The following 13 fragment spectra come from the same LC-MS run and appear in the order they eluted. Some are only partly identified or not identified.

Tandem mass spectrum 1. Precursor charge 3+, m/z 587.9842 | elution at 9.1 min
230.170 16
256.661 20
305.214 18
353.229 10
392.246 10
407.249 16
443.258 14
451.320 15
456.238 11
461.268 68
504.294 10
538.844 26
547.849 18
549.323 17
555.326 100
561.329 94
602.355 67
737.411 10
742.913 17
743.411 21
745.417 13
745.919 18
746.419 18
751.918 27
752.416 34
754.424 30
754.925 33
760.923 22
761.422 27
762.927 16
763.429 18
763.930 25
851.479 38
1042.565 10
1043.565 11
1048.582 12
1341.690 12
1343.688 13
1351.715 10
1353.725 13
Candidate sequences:
1) [TMTpro]-SS[Phospho]PVRPSSEK[TMTpro] - 0.99
Calculated mass: 1760.9319 Da; Matched intensity: 40%; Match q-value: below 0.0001; Protein: Lysine-specific demethylase 5B (KDM5B, Q9UGL1); Measured neutral mass: 1760.931 Da
Identified fragments: 305.214 (whole tag), 353.229 (internal PVR), 392.246 (b1), 407.249 (b5-H3PO4++), 451.320 (y1), 456.238 (b5++), 461.268 (b2-H3PO4), 504.294 (y6++), 555.326 (parent-H3PO4+++), 602.355 (y8++), 754.424 (y4), 851.479 (y5)

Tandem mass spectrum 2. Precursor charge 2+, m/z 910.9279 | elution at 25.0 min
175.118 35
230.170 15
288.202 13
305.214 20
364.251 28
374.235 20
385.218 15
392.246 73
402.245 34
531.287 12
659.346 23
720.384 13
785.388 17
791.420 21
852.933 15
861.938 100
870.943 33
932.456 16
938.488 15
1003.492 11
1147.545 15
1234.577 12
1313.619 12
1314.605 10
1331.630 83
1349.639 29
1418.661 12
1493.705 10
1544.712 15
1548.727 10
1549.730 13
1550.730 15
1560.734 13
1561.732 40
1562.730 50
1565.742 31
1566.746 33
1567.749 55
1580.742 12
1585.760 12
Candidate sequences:
1) [TMTpro]-SPSGSAFGS[Phospho]QENLR - 0.99
Calculated mass: 1819.8426 Da; Matched intensity: 55%; Protein: Dedicator of cytokinesis protein 7 (DOCK7, Q96N67); Measured neutral mass: 1819.841 Da
Identified fragments: 175.118 (y1), 288.202 (y2), 305.214 (whole tag), 364.251 (a1), 385.218 (y3-NH3), 392.246 (b1), 402.245 (y3), 531.287 (y4), 659.346 (y5), 720.384 (b5), 785.388 (y7-H3PO4), 791.420 (b6), 861.938 (parent-H3PO4++), 932.456 (y8-H3PO4), 938.488 (b7), 1003.492 (y9-H3PO4), 1147.545 (y11-H3PO4), 1234.577 (y12-H3PO4), 1331.630 (y13-H3PO4)

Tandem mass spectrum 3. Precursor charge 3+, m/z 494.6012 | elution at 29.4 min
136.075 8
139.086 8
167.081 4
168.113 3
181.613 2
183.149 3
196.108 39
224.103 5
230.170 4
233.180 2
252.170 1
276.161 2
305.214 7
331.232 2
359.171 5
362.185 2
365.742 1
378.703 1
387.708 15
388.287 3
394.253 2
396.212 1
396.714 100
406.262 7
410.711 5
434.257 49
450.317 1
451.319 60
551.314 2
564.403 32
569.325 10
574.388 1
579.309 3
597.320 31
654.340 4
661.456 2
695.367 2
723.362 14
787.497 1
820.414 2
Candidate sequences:
1) [TMTpro]-EYGS[Phospho]PLK[TMTpro] - 0.99
Calculated mass: 1480.7824 Da; Matched intensity: 53%; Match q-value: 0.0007; Measured neutral mass: 1480.782 Da
Identified fragments: 136.075 (immonium Y), 305.214 (whole tag), 331.232 (y3++), 365.742 (y4-H3PO4++), 394.253 (y5-H3PO4++), 406.262 (a1), 434.257 (b1), 451.319 (y1), 564.403 (y2), 569.325 (a2), 579.309 (b2-H2O), 597.320 (b2), 654.340 (b3), 661.456 (y3), 723.362 (b4-H3PO4), 787.497 (y5-H3PO4), 820.414 (b5-H3PO4)

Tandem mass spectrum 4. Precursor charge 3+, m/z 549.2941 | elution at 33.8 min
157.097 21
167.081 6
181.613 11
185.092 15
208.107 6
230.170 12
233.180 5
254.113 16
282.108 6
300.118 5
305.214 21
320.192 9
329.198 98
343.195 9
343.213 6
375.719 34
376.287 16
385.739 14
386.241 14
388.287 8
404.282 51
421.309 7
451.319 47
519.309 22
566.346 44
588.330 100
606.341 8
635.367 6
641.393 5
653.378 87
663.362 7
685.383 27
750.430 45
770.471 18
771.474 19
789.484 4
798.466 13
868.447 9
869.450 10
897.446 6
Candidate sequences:
1) [TMTpro]-VDS[Phospho]PLPSDK[TMTpro] - 0.99
Calculated mass: 1644.8621 Da; Matched intensity: 65%; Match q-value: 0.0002; Protein: Transmembrane protein 115 (TMEM115, Q12893); Measured neutral mass: 1644.860 Da
Identified fragments: 157.097 (internal PS-CO), 167.081 (internal PS-H2O), 185.092 (internal PS), 282.108 (internal PSD-H2O), 300.118 (internal PSD), 305.214 (whole tag), 375.719 (y4++), 376.287 (a1), 404.282 (b1), 451.319 (y1), 519.309 (b2), 566.346 (y2), 588.330 (b3-H3PO4), 635.367 (y3-H2O), 653.378 (y3), 685.383 (b4-H3PO4), 750.430 (y4), 798.466 (b5-H3PO4)

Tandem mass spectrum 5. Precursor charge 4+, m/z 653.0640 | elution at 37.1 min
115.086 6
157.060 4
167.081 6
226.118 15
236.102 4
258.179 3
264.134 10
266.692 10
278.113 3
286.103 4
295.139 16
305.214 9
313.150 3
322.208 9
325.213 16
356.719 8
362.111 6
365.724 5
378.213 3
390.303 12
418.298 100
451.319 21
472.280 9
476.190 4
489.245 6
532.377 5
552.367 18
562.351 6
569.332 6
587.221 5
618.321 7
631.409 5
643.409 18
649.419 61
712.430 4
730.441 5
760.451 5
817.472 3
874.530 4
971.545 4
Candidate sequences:
1) [TMTpro]-LPQSSSSESS[Phospho]PPS[Phospho]PQPTK[TMTpro] - 0.55
2) [TMTpro]-LPQSSS[Phospho]SESSPPS[Phospho]PQPTK[TMTpro] - 0.15
3) [TMTpro]-LPQSSSS[Phospho]ESSPPS[Phospho]PQPTK[TMTpro] - 0.10
4) [TMTpro]-LPQSSSSES[Phospho]SPPS[Phospho]PQPTK[TMTpro] - 0.10
Same sequence; the site is what is uncertain.
Protein: Serine/arginine repetitive matrix protein 2 (SRRM2, Q9UQ35); Measured neutral mass: 2608.227 Da
Identified fragments for the first candidate: 226.118 (internal PQ), 295.139 (internal PQS-H2O), 305.214 (whole tag), 313.150 (internal PQS), 325.213 (y3++), 362.111 (internal S[Phospho]PP), 390.303 (a1), 418.298 (b1), 451.319 (y1), 472.280 (y6-H3PO4++), 552.367 (y2), 569.332 (y8-H3PO4++), 587.221 (internal PPS[Phospho]PQ), 618.321 (y8++), 631.409 (y3-H2O), 643.409 (b3), 649.419 (y3), 712.430 (b4-H2O), 730.441 (b4), 760.451 (y4-NH3), 817.472 (b5), 874.530 (y5)

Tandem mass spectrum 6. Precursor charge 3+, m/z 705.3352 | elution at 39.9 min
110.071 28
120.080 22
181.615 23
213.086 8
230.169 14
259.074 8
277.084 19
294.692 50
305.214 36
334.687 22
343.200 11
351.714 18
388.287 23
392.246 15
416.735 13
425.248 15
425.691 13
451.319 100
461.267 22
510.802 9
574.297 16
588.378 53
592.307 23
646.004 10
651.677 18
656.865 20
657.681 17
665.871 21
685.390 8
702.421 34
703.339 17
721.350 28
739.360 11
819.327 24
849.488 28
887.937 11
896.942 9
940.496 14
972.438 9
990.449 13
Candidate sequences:
1) [TMTpro]-SS[Phospho]MEM[Oxidation]EGIFNHK[TMTpro] - 0.95
Calculated mass: 2112.9871 Da; Matched intensity: 65%; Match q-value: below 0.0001; Protein: Triple functional domain protein (TRIO, O75962); Measured neutral mass: 2112.984 Da
Identified fragments: 110.071 (immonium H), 120.080 (immonium F), 259.074 (internal EM[Oxidation]-H2O), 277.084 (internal EM[Oxidation]), 294.692 (y2++), 305.214 (whole tag), 343.200 (y3-NH3++), 351.714 (y3++), 392.246 (b1), 416.735 (y4-NH3++), 425.248 (y4++), 451.319 (y1), 461.267 (b2-H3PO4), 588.378 (y2), 592.307 (b3-H3PO4), 685.390 (y3-NH3), 702.421 (y3), 721.350 (b4-H3PO4), 819.327 (b4), 849.488 (y4)

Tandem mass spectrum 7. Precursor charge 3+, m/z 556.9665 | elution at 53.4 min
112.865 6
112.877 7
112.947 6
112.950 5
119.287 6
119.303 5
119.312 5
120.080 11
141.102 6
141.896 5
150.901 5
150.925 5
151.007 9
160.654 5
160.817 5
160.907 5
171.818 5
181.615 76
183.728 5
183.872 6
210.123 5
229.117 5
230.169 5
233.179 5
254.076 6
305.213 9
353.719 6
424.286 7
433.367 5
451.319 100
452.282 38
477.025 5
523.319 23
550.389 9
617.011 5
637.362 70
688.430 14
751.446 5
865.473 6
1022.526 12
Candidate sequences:
1) [TMTpro]-FANLDS[Phospho]SVK[TMTpro] - 0.50
2) [TMTpro]-FANLDSS[Phospho]VK[TMTpro] - 0.45
Same sequence; the site is what is uncertain.
Protein: Ral guanine nucleotide dissociation stimulator-like 1 (RGL1, Q9NZL6); Measured neutral mass: 1667.878 Da
Identified fragments for the first candidate: 120.080 (immonium F), 229.117 (internal LD), 305.213 (whole tag), 424.286 (a1), 451.319 (y1), 452.282 (b1), 523.319 (b2), 550.389 (y2), 637.362 (b3), 865.473 (b5)

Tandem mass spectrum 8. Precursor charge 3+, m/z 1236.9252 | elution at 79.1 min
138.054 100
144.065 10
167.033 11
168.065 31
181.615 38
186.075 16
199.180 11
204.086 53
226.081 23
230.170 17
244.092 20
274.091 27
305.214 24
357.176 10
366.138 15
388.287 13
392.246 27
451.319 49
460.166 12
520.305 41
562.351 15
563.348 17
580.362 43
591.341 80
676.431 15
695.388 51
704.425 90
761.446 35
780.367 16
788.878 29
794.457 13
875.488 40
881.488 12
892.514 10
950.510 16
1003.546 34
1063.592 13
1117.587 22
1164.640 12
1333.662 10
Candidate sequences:
1) [TMTpro]-SQALGNQNSENEILLEGDDDTLS[Phospho]SVDEK[TMTpro] - 0.95
Calculated mass: 3707.7548 Da; Matched intensity: 64%; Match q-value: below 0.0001; Protein: Lipopolysaccharide-responsive and beige-like anchor protein (LRBA, P50851); Measured neutral mass: 3707.754 Da
Identified fragments: 226.081 (internal EN-H2O), 244.092 (internal EN), 305.214 (whole tag), 357.176 (internal NEI), 392.246 (b1), 451.319 (y1), 460.166 (internal SENE), 520.305 (b2), 562.351 (y2-H2O), 563.348 (a3), 580.362 (y2), 591.341 (b3), 676.431 (a4), 695.388 (y3), 704.425 (b4), 761.446 (b5), 794.457 (y4), 875.488 (b6), 881.488 (y5), 950.510 (y6-H3PO4), 1003.546 (b7), 1063.592 (y7-H3PO4), 1117.587 (b8), 1164.640 (y8-H3PO4), 1333.662 (b10)

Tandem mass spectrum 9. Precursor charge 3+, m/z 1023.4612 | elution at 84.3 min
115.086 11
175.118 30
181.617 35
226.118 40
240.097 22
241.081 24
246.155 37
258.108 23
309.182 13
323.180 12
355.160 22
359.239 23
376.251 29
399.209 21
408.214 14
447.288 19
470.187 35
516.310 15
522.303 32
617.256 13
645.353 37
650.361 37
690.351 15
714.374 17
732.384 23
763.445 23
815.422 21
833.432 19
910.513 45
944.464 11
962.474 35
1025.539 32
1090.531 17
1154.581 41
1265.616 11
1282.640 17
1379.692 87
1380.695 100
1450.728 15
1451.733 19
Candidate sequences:
1) [TMTpro]-AAS[Phospho]ESTEQEEGDAPQEDFIQYIAR - 0.95
Calculated mass: 3067.3620 Da; Matched intensity: 83%; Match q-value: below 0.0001; Protein: Voltage-dependent calcium channel beta subunit-associated regulatory protein (CBARP, Q8N350); Measured neutral mass: 3067.362 Da
Identified fragments: 175.118 (y1), 226.118 (internal PQ), 240.097 (internal EQ-H2O), 246.155 (y2), 258.108 (internal EQ), 355.160 (internal PQE), 359.239 (y3), 376.251 (b1), 447.288 (b2), 470.187 (internal PQED), 516.310 (b3-H3PO4), 522.303 (y4), 617.256 (internal PQEDF), 645.353 (b4-H3PO4), 650.361 (y5), 690.351 (y11++), 732.384 (b5-H3PO4), 763.445 (y6), 833.432 (b6-H3PO4), 910.513 (y7), 962.474 (b7-H3PO4), 1025.539 (y8), 1090.531 (b8-H3PO4), 1154.581 (y9), 1265.616 (y10-NH3), 1282.640 (y10), 1379.692 (y11), 1380.695 (y11 13C), 1450.728 (y12), 1451.733 (y12 13C)

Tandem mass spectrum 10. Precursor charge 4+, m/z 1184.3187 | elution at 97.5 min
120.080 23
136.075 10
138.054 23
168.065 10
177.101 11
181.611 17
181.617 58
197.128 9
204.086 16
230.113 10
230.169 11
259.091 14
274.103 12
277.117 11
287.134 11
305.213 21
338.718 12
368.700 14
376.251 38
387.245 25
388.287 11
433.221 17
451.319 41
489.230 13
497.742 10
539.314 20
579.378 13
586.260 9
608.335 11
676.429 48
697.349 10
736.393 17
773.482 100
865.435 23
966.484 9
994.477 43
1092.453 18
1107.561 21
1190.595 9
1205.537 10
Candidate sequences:
1) [TMTpro]-AYS[Phospho]QEEITQGFEETGDTLYAPYSTHFQLQNQPPQK[TMTpro] - 0.90
Calculated mass: 4733.2460 Da; Matched intensity: 69%; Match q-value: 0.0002; Protein: Retinoic acid-induced protein 3 (GPRC5A, Q8NFJ5); Measured neutral mass: 4733.246 Da
Identified fragments: 120.080 (immonium F), 136.075 (immonium Y), 230.113 (internal TQ), 259.091 (internal EE), 274.103 (internal TGD), 277.117 (internal FE), 287.134 (internal TQG), 305.213 (whole tag), 338.718 (y3++), 376.251 (b1), 387.245 (y4++), 451.319 (y1), 539.314 (b2), 579.378 (y2), 586.260 (internal PYSTH), 608.335 (b3-H3PO4), 676.429 (y3), 736.393 (b4-H3PO4), 773.482 (y4), 865.435 (b5-H3PO4), 994.477 (b6-H3PO4), 1092.453 (b6), 1107.561 (b7-H3PO4), 1205.537 (b7)

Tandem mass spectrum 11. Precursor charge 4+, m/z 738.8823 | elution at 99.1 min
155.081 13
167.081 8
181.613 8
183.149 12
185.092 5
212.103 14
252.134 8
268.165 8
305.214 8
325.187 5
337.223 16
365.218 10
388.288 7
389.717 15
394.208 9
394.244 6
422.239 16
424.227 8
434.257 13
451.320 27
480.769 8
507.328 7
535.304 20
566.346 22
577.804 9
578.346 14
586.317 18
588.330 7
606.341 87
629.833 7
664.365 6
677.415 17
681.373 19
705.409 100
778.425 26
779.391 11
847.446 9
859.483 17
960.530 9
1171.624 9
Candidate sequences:
1) [TMTpro]-ETAVPGPLGIEDISPNLS[Phospho]PDDK[TMTpro] - 0.99
Calculated mass: 2951.5026 Da; Matched intensity: 86%; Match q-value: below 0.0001; Protein: TP53-binding protein 1 (TP53BP1, Q12888); Measured neutral mass: 2951.500 Da
Identified fragments: 155.081 (internal PG), 167.081 (internal SP-H2O), 185.092 (internal SP), 212.103 (internal PN), 252.134 (internal PGP), 268.165 (internal AVP), 305.214 (whole tag), 325.187 (internal PNL), 365.218 (internal PGPL), 389.717 (y4++), 422.239 (internal PGPLG), 424.227 (y5-H3PO4++), 434.257 (b1), 451.320 (y1), 480.769 (y6-H3PO4++), 535.304 (b2), 566.346 (y2), 578.346 (a3), 586.317 (y8-H3PO4++), 588.330 (b3-H2O), 606.341 (b3), 629.833 (y9-H3PO4++), 677.415 (a4), 681.373 (y3), 705.409 (b4), 778.425 (y4), 847.446 (y5-H3PO4), 859.483 (b6), 960.530 (y6-H3PO4), 1171.624 (y8-H3PO4)

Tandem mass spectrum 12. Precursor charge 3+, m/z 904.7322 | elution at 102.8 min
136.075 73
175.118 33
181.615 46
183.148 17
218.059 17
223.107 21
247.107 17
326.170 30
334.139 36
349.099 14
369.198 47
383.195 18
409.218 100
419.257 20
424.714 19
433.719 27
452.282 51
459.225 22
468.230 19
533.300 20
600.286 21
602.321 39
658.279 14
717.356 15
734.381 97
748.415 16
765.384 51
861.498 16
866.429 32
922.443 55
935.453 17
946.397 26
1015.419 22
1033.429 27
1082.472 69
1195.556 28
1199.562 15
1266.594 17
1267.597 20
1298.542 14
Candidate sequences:
1) [TMTpro]-NNS[Phospho]YTSYTMAIC[Carbamidomethyl]GMPLDSFR - 0.99
Calculated mass: 2711.1756 Da; Matched intensity: 62%; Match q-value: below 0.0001; Protein: Sodium-dependent phosphate transporter 1 (SLC20A1, Q8WUM9); Measured neutral mass: 2711.175 Da
Identified fragments: 136.075 (immonium Y), 175.118 (y1), 218.059 (internal C[Carbamidomethyl]G), 326.170 (internal PLD), 349.099 (internal C[Carbamidomethyl]GM), 409.218 (y3), 419.257 (b1), 533.300 (b2), 602.321 (b3-H3PO4), 717.356 (y6-NH3), 734.381 (y6), 765.384 (b4-H3PO4), 866.429 (b5-H3PO4), 922.443 (y8), 946.397 (b5-H2O), 1033.429 (b6-H2O), 1082.472 (y9), 1195.556 (y10), 1266.594 (y11), 1267.597 (y11 13C)

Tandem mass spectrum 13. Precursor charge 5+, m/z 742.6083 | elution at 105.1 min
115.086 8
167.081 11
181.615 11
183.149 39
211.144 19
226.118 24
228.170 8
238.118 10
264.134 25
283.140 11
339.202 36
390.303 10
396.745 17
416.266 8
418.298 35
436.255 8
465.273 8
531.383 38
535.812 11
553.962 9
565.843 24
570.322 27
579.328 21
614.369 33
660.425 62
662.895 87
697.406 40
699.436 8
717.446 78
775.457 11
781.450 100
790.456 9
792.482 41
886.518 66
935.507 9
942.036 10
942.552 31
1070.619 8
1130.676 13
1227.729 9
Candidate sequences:
1) [TMTpro]-ILEGPQQSLSGSPLQPIPAS[Phospho]PPPQIPPGLRPR - 0.90
Calculated mass: 3708.0089 Da; Matched intensity: 84%; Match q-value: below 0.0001; Protein: DNA-directed RNA polymerase I subunit RPA34 (POLR1G, O15446); Measured neutral mass: 3708.005 Da
Identified fragments: 183.149 (internal PL-CO), 211.144 (internal PL), 226.118 (internal PQ), 283.140 (internal GPQ), 339.202 (internal PLQ), 390.303 (a1), 396.745 (y7++), 418.298 (b1), 436.255 (internal PLQP), 531.383 (b2), 553.962 (y15+++), 565.843 (y10++), 614.369 (y11++), 660.425 (b3), 662.895 (y12++), 697.406 (y13-H3PO4++), 699.436 (b4-H2O), 717.446 (b4), 775.457 (y7-NH3), 781.450 (y15-H3PO4++), 792.482 (y7), 886.518 (y17-H3PO4++), 935.507 (y17++), 942.552 (b6), 1070.619 (b7), 1130.676 (y10), 1227.729 (y11)

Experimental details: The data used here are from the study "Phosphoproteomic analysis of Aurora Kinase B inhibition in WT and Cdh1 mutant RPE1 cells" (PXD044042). Derived from Homo sapiens. Experimental condition: strain: RPE1; material: cells; tmt mix: wild type and Cdh1 mutant, barasertib and untreated. Enzyme: trypsin. These are HCD spectra acquired on Orbitrap Eclipse.